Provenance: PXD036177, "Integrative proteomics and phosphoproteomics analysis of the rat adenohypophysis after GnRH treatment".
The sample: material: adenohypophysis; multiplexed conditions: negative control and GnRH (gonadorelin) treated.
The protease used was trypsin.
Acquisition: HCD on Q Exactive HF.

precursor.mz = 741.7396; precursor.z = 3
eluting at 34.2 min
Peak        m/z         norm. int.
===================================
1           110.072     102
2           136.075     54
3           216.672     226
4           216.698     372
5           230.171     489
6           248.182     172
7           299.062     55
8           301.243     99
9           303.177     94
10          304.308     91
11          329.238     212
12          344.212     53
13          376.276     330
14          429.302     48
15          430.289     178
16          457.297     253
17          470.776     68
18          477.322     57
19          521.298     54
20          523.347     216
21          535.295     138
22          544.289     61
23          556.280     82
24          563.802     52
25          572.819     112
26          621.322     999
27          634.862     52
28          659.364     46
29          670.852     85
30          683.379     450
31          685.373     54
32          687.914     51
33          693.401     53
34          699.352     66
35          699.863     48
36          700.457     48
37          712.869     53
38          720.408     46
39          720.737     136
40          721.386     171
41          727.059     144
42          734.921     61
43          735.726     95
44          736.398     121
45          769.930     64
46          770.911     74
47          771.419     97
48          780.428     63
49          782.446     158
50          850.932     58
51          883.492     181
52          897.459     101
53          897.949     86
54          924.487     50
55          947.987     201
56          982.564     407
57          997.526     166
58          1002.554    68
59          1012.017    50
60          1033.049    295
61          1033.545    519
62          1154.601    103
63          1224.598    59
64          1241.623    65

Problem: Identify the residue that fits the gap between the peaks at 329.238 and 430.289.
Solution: A difference of 101.051 is observed; it matches threonine (T), residue mass 101.048.

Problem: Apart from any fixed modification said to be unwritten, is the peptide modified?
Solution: Affirmative: a TMT 6/10/11-plex tag on the N-terminus, carbamidomethylation on C13 and a TMT 6/10/11-plex tag on K15.

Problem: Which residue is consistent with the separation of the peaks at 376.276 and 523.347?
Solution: The difference is 147.071, which corresponds to phenylalanine (F), residue mass 147.068.

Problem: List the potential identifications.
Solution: [+229.1629]-VTPQREEGDVTVC[+57.0215]FK[+229.1629], probability 0.90

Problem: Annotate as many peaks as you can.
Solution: 230.171: whole tag, 301.243: a1, 329.238: b1, 376.276: y1, 430.289: b2, 470.776: b6²⁺, 523.347: y2, 535.295: b7²⁺, 563.802: b8²⁺, 621.322: b9²⁺, 670.852: b10²⁺, 683.379: y3, 712.869: b11-NH3²⁺, 721.386: b11²⁺, 735.726: precursor-H2O³⁺, 770.911: b12²⁺, 771.419: b12²⁺ iso1, 782.446: y4, 850.932: b13²⁺, 883.492: y5, 897.459: y13²⁺, 947.987: y14²⁺, 982.564: y6, 1154.601: y8, 1224.598: b9-NH3, 1241.623: b9

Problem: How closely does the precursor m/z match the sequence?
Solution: Since the calculated m/z is 741.7330, the error works out to +8.9 ppm.

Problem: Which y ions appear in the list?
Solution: y1, y2, y3, y4, y5, y6, y8, y13 and y14.

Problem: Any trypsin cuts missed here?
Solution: The sequence shows 1: after R5.

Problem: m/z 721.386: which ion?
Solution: The ion b11²⁺ gives the peak at m/z 721.386; it corresponds to the first 11 residues (VTPQREEGDVT), charge 2+.